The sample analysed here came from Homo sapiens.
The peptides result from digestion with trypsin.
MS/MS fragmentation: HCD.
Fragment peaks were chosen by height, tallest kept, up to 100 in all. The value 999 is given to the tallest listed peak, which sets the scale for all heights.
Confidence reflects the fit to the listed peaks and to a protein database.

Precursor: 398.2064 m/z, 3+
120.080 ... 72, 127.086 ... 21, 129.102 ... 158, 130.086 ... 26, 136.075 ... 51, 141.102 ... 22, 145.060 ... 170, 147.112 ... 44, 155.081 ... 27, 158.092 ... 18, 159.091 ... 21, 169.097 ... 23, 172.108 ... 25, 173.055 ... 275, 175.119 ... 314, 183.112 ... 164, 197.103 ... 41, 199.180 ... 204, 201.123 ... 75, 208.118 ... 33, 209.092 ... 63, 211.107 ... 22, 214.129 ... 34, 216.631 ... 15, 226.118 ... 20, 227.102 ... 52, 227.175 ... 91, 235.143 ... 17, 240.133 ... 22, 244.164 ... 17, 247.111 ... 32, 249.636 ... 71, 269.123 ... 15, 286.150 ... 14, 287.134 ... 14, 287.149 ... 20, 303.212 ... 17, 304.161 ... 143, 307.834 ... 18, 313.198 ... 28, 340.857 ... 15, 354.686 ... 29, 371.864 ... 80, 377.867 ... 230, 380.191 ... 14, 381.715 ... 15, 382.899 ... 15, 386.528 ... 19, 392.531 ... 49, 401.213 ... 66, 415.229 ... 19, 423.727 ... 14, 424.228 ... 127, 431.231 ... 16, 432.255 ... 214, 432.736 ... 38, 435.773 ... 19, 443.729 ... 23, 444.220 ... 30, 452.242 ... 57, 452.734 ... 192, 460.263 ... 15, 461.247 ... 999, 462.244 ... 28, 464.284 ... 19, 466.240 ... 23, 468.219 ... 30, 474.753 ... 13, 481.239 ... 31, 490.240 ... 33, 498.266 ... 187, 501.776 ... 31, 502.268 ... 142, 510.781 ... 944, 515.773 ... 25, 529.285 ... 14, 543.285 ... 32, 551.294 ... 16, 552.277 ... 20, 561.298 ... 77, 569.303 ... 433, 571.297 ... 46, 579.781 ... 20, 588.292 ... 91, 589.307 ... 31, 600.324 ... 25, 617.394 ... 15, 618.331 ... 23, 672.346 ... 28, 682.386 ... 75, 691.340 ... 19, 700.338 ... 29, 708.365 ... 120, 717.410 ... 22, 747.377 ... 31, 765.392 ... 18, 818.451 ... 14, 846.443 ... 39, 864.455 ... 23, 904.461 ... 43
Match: [Carbamyl]-EVGRFEKER
Assignment confidence: confident, 99%
Molecular formula: C50H81N17O17 | Intensity explained: 56% | Bonds covered: 8 of 8 | Measured neutral mass: 1191.597 Da | Order taken from the database: none
Labelled peaks:
- 120.08: Imm-F
- 145.06: a1
- 158.09: y1-NH3
- 173.06: b1
- 175.12: y1
- 208.12: y3-NH3++
- 214.13: GR internal
- 216.63: y3++
- 286.15: y2-H2O
- 287.13: y2-NH3
- 304.16: y2
- 307.83: y7+++
- 313.20: VGR internal
- 340.86: y8+++
- 354.69: y5++
- 392.53: parent-NH3+++
- 415.23: y3-NH3
- 423.73: y6-H2O++
- 432.26: y3
- 432.74: y6++
- 452.24: y7-H2O++
- 452.73: y7-NH3++
- 460.26: VGRF internal
- 461.25: y7++
- 468.22: b4-NH3
- 490.24: GRFE internal
- 501.78: y8-H2O++
- 502.27: y8-NH3++
- 510.78: y8++
- 543.29: y4-H2O
- 561.30: y4
- 691.34: y5-NH3
- 708.37: y5
- 904.46: y7-NH3